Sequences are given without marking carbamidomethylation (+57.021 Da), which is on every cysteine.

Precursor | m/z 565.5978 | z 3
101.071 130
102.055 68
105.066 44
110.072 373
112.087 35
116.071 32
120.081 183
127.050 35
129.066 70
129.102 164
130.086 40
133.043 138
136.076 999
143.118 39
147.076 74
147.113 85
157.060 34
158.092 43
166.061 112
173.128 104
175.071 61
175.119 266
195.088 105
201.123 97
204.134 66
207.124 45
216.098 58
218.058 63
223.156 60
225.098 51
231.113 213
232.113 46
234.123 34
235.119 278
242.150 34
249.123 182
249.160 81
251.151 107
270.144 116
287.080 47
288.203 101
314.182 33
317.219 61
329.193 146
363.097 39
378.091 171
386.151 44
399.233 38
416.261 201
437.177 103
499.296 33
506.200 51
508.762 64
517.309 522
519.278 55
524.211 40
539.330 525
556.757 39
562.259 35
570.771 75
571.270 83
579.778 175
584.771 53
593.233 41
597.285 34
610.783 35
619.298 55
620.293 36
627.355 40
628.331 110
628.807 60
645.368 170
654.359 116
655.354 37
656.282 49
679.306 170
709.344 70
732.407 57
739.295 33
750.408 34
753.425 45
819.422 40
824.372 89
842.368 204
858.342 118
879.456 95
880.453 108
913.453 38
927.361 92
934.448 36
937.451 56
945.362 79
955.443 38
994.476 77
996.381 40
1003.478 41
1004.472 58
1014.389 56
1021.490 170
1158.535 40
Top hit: EFYPHSDSSQTQLR
Estimated confidence: high
Not ruled out: nothing close
PTMs: none; Calculated mass: 1693.7696 Da; Mass error: +1.2 ppm; Intensity explained: 49%; Neutral mass: 1693.772 Da; Order not fixed by the main ion series: E1-P4, S6-S9
Fragment ions: imm. Y 136.076, y4 517.309, imm. H 110.072, int(PH) 235.119, y1 175.119, y3 416.261, imm. F 120.081, a2 249.123, y10++ 579.778, y5 645.368, y9 1021.490, imm. Q 101.071, b7-H2O 858.342, int(PHSD) 437.177, y2 288.203, y10-NH3++ 571.270, y10-H2O++ 570.771, int(SS-CO) 147.076, a1 102.055, int(SS) 175.071, y9-NH3 1004.472, int(SQ) 216.098, y11-H2O++ 619.298, int(HS) 225.098, b5-H2O 656.282, int(PH-CO) 207.124, y1-NH3 158.092, y9-H2O 1003.478, int(PHSDS) 524.211, y5-H2O 627.355, y3-NH3 399.233, imm. R-NH3 112.087, int(QL) 242.150, int(SS-H2O) 157.060, y5-H2O++ 314.182, y4-H2O 499.296
Probable co-eluting peptide: CGCVDPLPGR (2+, m/z 565.76): b2 218.058, y3 329.193, b3 378.091, y5 539.330, y6 654.359, y7 753.425, y8 913.453

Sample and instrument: Source organism: Homo sapiens. Conditions of this sample: material: ejaculated spermatozoa. Cleaved with trypsin. For these spectra the fragmentation method was HCD.